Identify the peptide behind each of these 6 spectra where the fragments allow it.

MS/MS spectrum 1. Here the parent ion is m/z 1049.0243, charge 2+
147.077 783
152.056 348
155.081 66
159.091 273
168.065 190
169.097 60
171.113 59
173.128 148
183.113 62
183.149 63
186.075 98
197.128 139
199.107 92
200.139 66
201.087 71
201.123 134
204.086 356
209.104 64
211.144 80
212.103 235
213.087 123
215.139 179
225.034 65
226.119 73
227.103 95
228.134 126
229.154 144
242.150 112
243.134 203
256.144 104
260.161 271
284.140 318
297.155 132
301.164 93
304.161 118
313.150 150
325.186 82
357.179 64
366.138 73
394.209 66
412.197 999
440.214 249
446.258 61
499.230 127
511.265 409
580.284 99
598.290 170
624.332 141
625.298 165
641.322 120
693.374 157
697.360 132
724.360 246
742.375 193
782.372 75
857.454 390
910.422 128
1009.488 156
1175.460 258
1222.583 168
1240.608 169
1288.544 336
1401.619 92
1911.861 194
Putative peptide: VVGGQEATPNTWPWQVSLQ, probability 0.90
Mods: none
Monoisotopic mass: 2096.0327 Da
Precursor mass error: +0.6 ppm
Intensity explained: 42%
Backbone bonds with an ion: 6 of 18
Peak annotations:
147.077 783 y1
152.056 348 n/a
155.081 66 n/a
159.091 273 immonium W
168.065 190 n/a
169.097 60 n/a
171.113 59 n/a
173.128 148 n/a
183.113 62 n/a
183.149 63 n/a
186.075 98 n/a
197.128 139 n/a
199.107 92 n/a
200.139 66 n/a
201.087 71 n/a
201.123 134 n/a
204.086 356 n/a
209.104 64 n/a
211.144 80 n/a
212.103 235 n/a
213.087 123 n/a
215.139 179 n/a
225.034 65 n/a
226.119 73 n/a
227.103 95 n/a
228.134 126 n/a
229.154 144 n/a
242.150 112 y2-H2O
243.134 203 y2-NH3
256.144 104 n/a
260.161 271 y2
284.140 318 n/a
297.155 132 n/a
301.164 93 n/a
304.161 118 n/a
313.150 150 int. TPN
325.186 82 n/a
357.179 64 n/a
366.138 73 n/a
394.209 66 n/a
412.197 999 int. PWQ
440.214 249 n/a
446.258 61 y4
499.230 127 int. PNTW
511.265 409 int. PWQV
580.284 99 n/a
598.290 170 n/a
624.332 141 n/a
625.298 165 n/a
641.322 120 b7
693.374 157 n/a
697.360 132 n/a
724.360 246 b8-H2O
742.375 193 b8
782.372 75 n/a
857.454 390 y7
910.422 128 n/a
1009.488 156 n/a
1175.460 258 n/a
1222.583 168 b12-H2O
1240.608 169 b12
1288.544 336 n/a
1401.619 92 n/a
1911.861 194 n/a

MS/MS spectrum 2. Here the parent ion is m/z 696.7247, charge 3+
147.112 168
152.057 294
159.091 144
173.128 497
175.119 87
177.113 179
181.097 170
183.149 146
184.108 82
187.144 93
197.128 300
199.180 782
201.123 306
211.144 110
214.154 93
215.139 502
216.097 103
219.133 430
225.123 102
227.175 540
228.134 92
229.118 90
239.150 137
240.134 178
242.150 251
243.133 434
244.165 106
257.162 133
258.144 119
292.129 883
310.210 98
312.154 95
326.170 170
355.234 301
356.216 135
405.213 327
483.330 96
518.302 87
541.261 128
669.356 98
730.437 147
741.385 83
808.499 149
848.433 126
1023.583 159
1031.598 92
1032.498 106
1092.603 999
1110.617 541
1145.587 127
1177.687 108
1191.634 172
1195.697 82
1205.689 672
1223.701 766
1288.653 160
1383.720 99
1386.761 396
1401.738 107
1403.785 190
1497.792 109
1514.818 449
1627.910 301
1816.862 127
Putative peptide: LLQKPLDSQSIYQLIEIS, probability 0.99
Mods: none
Monoisotopic mass: 2087.1514 Da
Precursor mass error: +0.4 ppm
Intensity explained: 70%
Backbone bonds with an ion: 11 of 17
Peak annotations:
147.112 168 n/a
152.057 294 n/a
159.091 144 n/a
173.128 497 n/a
175.119 87 n/a
177.113 179 n/a
181.097 170 n/a
183.149 146 int. PL-CO
184.108 82 n/a
187.144 93 n/a
197.128 300 n/a
199.180 782 a2
201.123 306 y2-H2O
211.144 110 int. PL
214.154 93 int. LQ-CO
215.139 502 int. IE-CO
216.097 103 int. SQ
219.133 430 y2
225.123 102 int. IE-H2O
227.175 540 b2
228.134 92 n/a
229.118 90 int. LD
239.150 137 n/a
240.134 178 n/a
242.150 251 int. LQ
243.133 434 int. IE
244.165 106 n/a
257.162 133 int. QK
258.144 119 n/a
292.129 883 int. YQ
310.210 98 n/a
312.154 95 n/a
326.170 170 int. PLD
355.234 301 b3
356.216 135 int. LIE
405.213 327 int. IYQ
483.330 96 b4
518.302 87 n/a
541.261 128 int. PLDSQ
669.356 98 n/a
730.437 147 n/a
741.385 83 n/a
808.499 149 b7
848.433 126 y7-NH3
1023.583 159 b9
1031.598 92 n/a
1032.498 106 n/a
1092.603 999 b10-H2O
1110.617 541 b10
1145.587 127 n/a
1177.687 108 n/a
1191.634 172 n/a
1195.697 82 a11
1205.689 672 b11-H2O
1223.701 766 b11
1288.653 160 n/a
1383.720 99 n/a
1386.761 396 b12
1401.738 107 n/a
1403.785 190 n/a
1497.792 109 b13-NH3
1514.818 449 b13
1627.910 301 b14
1816.862 127 n/a

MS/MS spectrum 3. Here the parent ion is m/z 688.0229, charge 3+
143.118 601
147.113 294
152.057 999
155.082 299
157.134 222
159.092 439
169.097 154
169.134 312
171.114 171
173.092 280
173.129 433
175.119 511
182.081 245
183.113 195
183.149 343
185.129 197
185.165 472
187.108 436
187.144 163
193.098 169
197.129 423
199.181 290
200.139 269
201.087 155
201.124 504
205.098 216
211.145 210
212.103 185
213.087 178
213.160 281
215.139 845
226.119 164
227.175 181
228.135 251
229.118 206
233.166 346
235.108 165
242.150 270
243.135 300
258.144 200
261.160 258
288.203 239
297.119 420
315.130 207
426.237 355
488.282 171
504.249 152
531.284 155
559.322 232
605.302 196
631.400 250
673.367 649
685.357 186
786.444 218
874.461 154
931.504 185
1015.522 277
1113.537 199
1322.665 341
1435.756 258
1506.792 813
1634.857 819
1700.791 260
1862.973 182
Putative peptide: EANLQALIATGGDINAAIER + a sodium ion in place of a proton (+21.982 Da) (site open), probability 0.90
Peak annotations:
143.118 601 n/a
147.113 294 n/a
152.057 999 n/a
155.082 299 n/a
157.134 222 n/a
159.092 439 n/a
169.097 154 n/a
169.134 312 n/a
171.114 171 n/a
173.092 280 a2
173.129 433 n/a
175.119 511 y1
182.081 245 n/a
183.113 195 n/a
183.149 343 n/a
185.129 197 n/a
185.165 472 n/a
187.108 436 n/a
187.144 163 n/a
193.098 169 n/a
197.129 423 n/a
199.181 290 n/a
200.139 269 n/a
201.087 155 b2
201.124 504 n/a
205.098 216 n/a
211.145 210 n/a
212.103 185 n/a
213.087 178 n/a
213.160 281 n/a
215.139 845 n/a
226.119 164 n/a
227.175 181 n/a
228.135 251 n/a
229.118 206 n/a
233.166 346 n/a
235.108 165 n/a
242.150 270 n/a
243.135 300 n/a
258.144 200 n/a
261.160 258 n/a
288.203 239 n/a
297.119 420 b3-H2O
315.130 207 b3
426.237 355 n/a
488.282 171 y4
504.249 152 n/a
531.284 155 n/a
559.322 232 y5
605.302 196 y12++
631.400 250 n/a
673.367 649 y6
685.357 186 n/a
786.444 218 y7
874.461 154 y17++
931.504 185 y18++
1015.522 277 n/a
1113.537 199 n/a
1322.665 341 y13
1435.756 258 y14
1506.792 813 y15
1634.857 819 y16
1700.791 260 n/a
1862.973 182 n/a

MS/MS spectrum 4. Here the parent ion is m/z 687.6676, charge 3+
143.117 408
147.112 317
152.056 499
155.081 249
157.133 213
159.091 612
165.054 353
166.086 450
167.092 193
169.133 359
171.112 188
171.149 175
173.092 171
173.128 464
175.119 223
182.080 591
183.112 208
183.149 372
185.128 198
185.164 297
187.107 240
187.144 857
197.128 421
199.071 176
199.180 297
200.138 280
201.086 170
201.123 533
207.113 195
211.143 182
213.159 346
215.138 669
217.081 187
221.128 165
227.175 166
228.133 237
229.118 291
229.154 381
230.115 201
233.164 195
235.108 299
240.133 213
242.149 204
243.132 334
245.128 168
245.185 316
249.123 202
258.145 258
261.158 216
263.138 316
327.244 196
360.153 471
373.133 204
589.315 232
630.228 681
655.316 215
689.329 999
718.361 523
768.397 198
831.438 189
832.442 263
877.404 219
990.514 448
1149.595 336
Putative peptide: (+57.02)-AEDQELESLSAIEAELEK, probability 0.25; alternatively AED(+57.02)QELESLSAIEAELEK, probability 0.10
Peak annotations for the first candidate:
143.117 408 n/a
147.112 317 y1
152.056 499 n/a
155.081 249 n/a
157.133 213 n/a
159.091 612 n/a
165.054 353 n/a
166.086 450 n/a
167.092 193 n/a
169.133 359 n/a
171.112 188 n/a
171.149 175 n/a
173.092 171 n/a
173.128 464 n/a
175.119 223 n/a
182.080 591 n/a
183.112 208 n/a
183.149 372 n/a
185.128 198 n/a
185.164 297 n/a
187.107 240 n/a
187.144 857 n/a
197.128 421 n/a
199.071 176 n/a
199.180 297 n/a
200.138 280 n/a
201.086 170 n/a
201.123 533 n/a
207.113 195 n/a
211.143 182 n/a
213.159 346 n/a
215.138 669 n/a
217.081 187 n/a
221.128 165 n/a
227.175 166 n/a
228.133 237 n/a
229.118 291 n/a
229.154 381 n/a
230.115 201 a2
233.164 195 n/a
235.108 299 n/a
240.133 213 n/a
242.149 204 n/a
243.132 334 n/a
245.128 168 n/a
245.185 316 n/a
249.123 202 n/a
258.145 258 y2-H2O
261.158 216 n/a
263.138 316 n/a
327.244 196 n/a
360.153 471 n/a
373.133 204 b3
589.315 232 y5
630.228 681 b5
655.316 215 n/a
689.329 999 n/a
718.361 523 y6
768.397 198 n/a
831.438 189 y7
832.442 263 n/a
877.404 219 n/a
990.514 448 n/a
1149.595 336 n/a

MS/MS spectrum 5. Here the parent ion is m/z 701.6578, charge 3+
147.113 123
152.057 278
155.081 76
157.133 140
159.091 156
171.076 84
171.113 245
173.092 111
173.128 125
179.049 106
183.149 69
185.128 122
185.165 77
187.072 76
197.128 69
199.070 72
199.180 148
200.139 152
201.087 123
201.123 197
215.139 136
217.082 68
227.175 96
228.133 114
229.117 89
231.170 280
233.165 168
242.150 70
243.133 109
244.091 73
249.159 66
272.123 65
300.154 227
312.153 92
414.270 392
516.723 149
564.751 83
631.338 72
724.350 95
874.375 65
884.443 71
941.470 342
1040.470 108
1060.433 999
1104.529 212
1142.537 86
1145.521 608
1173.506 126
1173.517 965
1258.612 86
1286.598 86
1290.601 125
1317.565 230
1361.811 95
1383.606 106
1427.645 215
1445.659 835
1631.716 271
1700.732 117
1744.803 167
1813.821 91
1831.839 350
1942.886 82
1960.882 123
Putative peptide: AAESLADPTEYENLFPGLK with a calcium ion in place of two protons (+37.947 Da); the site is not settled, probability 0.40
Peak annotations:
147.113 123 y1
152.057 278 n/a
155.081 76 n/a
157.133 140 n/a
159.091 156 n/a
171.076 84 n/a
171.113 245 n/a
173.092 111 n/a
173.128 125 n/a
179.049 106 n/a
183.149 69 n/a
185.128 122 n/a
185.165 77 n/a
187.072 76 n/a
197.128 69 n/a
199.070 72 n/a
199.180 148 n/a
200.139 152 n/a
201.087 123 n/a
201.123 197 n/a
215.139 136 n/a
217.082 68 n/a
227.175 96 n/a
228.133 114 n/a
229.117 89 n/a
231.170 280 n/a
233.165 168 n/a
242.150 70 n/a
243.133 109 n/a
244.091 73 n/a
249.159 66 n/a
272.123 65 b3
300.154 227 int. LAD
312.153 92 n/a
414.270 392 y4
516.723 149 n/a
564.751 83 n/a
631.338 72 n/a
724.350 95 n/a
874.375 65 n/a
884.443 71 n/a
941.470 342 n/a
1040.470 108 n/a
1060.433 999 n/a
1104.529 212 n/a
1142.537 86 n/a
1145.521 608 n/a
1173.506 126 n/a
1173.517 965 n/a
1258.612 86 n/a
1286.598 86 n/a
1290.601 125 n/a
1317.565 230 n/a
1361.811 95 n/a
1383.606 106 n/a
1427.645 215 y12-H2O
1445.659 835 y12
1631.716 271 y14
1700.732 117 n/a
1744.803 167 y15
1813.821 91 y16-H2O
1831.839 350 y16
1942.886 82 y17-H2O
1960.882 123 y17

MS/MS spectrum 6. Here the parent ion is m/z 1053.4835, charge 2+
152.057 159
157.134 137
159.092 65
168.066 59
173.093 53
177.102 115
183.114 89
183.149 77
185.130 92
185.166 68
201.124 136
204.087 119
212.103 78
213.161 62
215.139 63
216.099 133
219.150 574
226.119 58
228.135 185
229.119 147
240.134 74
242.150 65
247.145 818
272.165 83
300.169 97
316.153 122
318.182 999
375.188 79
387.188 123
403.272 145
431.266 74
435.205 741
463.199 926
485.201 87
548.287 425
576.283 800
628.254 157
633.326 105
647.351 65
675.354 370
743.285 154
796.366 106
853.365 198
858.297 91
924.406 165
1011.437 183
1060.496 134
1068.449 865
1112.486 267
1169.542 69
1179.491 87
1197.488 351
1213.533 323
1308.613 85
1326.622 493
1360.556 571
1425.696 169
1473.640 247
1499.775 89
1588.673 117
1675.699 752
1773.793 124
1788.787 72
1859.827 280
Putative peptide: none found

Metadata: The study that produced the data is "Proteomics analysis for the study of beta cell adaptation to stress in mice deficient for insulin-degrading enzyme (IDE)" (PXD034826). The origin of the sample is Mus musculus. Islets (~100 per mouse) lysed in RIPA, ethanol-precipitated, reduced/alkylated (TCEP/CAA), trypsin digested; nanoLC on 50 cm C18 column, 180 min gradient, Q Exactive Plus, top-10 data-dependent HCD, triplicate injections. Peptides were produced with trypsin as the protease. The peak lists were processed by MaxQuant, which moves fragments of known charge to their 1+ m/z.